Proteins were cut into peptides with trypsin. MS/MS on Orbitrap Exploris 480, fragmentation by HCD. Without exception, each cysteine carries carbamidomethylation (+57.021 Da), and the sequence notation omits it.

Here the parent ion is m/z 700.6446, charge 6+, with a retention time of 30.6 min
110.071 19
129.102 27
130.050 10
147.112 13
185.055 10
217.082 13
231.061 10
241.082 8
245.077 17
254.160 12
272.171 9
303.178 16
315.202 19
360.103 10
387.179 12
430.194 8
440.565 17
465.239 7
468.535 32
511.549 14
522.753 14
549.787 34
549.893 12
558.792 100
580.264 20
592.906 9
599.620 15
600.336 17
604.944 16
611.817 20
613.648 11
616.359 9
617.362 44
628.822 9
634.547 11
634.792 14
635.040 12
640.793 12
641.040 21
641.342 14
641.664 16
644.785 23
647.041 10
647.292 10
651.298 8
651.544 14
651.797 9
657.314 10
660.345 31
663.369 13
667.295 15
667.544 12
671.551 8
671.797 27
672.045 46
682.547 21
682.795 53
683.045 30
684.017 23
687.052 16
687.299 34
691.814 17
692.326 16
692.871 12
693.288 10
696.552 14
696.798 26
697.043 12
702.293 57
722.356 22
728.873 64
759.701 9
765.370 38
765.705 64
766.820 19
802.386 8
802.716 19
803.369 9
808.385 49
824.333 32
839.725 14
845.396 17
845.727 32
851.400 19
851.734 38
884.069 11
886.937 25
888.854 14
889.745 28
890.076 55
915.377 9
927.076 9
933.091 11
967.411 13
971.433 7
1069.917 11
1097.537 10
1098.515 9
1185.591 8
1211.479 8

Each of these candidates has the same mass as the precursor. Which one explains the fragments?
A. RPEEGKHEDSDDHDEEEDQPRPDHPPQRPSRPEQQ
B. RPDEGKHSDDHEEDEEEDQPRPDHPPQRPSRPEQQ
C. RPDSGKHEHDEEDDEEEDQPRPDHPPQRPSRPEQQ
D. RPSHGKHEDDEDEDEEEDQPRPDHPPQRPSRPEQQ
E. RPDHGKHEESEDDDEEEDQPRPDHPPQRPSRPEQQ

It is D, RPSHGKHEDDEDEDEEEDQPRPDHPPQRPSRPEQQ. Totals of matched b and y ions: 18 for A, 20 for B, 23 for C, 26 for D and 19 for E.

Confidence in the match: 0.98
Assigned peaks:
  110.071 H immonium
  130.050 y1-NH3
  254.160 b2
  360.103 int. EDD
  387.179 b10 3+
  430.194 b11 3+
  440.565 y11 3+
  465.239 b8 2+
  468.535 b12 3+
  511.549 b13 3+
  522.753 b9 2+
  549.893 b14 3+
  580.264 b10 2+
  592.906 b15 3+
  611.817 y10 2+
  644.785 b11 2+
  660.345 y11 2+
  663.369 b6
  684.017 y17 3+
  693.288 b12-H2O 2+
  702.293 b12 2+
  722.356 y18 3+
  728.873 y12 2+
  765.370 y19 3+
  765.705 y19 3+ iso1
  766.820 b13 2+
  808.385 y20 3+
  824.333 b14 2+
  851.400 y21 3+
  851.734 y21 3+ iso1
  888.854 b15 2+
  889.745 y22 3+
  890.076 y22 3+ iso1